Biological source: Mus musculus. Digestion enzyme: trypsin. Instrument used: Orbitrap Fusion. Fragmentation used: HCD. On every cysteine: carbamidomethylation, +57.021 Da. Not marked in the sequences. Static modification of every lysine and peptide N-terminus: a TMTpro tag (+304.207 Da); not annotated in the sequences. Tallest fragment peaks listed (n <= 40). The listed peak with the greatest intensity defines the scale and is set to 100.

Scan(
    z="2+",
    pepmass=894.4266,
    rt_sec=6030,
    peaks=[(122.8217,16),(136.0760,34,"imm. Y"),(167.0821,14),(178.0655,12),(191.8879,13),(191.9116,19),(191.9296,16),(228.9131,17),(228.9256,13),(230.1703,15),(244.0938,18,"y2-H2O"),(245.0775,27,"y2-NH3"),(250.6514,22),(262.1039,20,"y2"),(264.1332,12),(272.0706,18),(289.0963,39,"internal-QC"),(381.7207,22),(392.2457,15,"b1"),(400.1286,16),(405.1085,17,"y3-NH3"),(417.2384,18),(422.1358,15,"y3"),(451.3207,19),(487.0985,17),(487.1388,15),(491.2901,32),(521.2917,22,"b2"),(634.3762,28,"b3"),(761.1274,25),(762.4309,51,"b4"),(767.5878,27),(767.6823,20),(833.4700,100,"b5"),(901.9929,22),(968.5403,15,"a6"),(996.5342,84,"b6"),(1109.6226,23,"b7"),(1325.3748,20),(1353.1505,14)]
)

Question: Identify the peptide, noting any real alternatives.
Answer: SELQAYIEQCQD
Assignment confidence: 99%
Runners-up: none

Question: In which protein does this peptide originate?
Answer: Mucolipin-1 (Mcoln1, Q99J21), residues 535 to 546.

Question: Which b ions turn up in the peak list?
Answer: b1, b2, b3, b4, b5, b6 and b7.